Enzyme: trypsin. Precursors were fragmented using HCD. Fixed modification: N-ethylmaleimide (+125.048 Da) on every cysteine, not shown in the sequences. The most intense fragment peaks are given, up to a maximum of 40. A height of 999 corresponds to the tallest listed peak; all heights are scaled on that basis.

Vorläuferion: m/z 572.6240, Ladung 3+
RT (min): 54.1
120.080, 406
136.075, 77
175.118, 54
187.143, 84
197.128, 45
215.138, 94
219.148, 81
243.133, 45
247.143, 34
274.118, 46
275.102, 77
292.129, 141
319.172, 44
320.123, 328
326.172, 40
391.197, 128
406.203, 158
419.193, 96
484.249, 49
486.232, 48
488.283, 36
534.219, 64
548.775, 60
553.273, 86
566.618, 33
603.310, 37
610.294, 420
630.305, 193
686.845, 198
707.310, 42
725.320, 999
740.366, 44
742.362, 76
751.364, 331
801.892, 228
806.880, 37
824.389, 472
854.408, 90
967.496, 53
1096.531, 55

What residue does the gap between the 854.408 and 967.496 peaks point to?
The two peaks differ by 113.088; this matches leucine or isoleucine (L/I), residue mass 113.084.

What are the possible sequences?
- LTELYELNHDAIER, high

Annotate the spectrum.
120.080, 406 none
136.075, 77 Imm-Y
175.118, 54 y1+
187.143, 84 a2+
197.128, 45 b2-H2O+
215.138, 94 b2+
219.148, 81 none
243.133, 45 none
247.143, 34 none
274.118, 46 none
275.102, 77 none
292.129, 141 none
319.172, 44 none
320.123, 328 none
326.172, 40 b3-H2O+
391.197, 128 none
406.203, 158 none
419.193, 96 y7-NH3++
484.249, 49 y8++
486.232, 48 none
488.283, 36 y4+
534.219, 64 none
548.775, 60 y9++
553.273, 86 none
566.618, 33 precursor-H2O+++
603.310, 37 y5+
610.294, 420 none
630.305, 193 y10++
686.845, 198 y11++
707.310, 42 none
725.320, 999 none
740.366, 44 y6+
742.362, 76 y12-H2O++
751.364, 331 y12++
801.892, 228 y13++
806.880, 37 none
824.389, 472 none
854.408, 90 y7+
967.496, 53 y8+
1096.531, 55 y9+

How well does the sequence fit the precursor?
The error is -1.4 ppm relative to the theoretical m/z of 572.6248.

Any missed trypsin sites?
The peptide contains none.

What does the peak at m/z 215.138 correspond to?
The ion b2+ gives the peak at m/z 215.138; it corresponds to the first 2 residues (LT), charge 1+.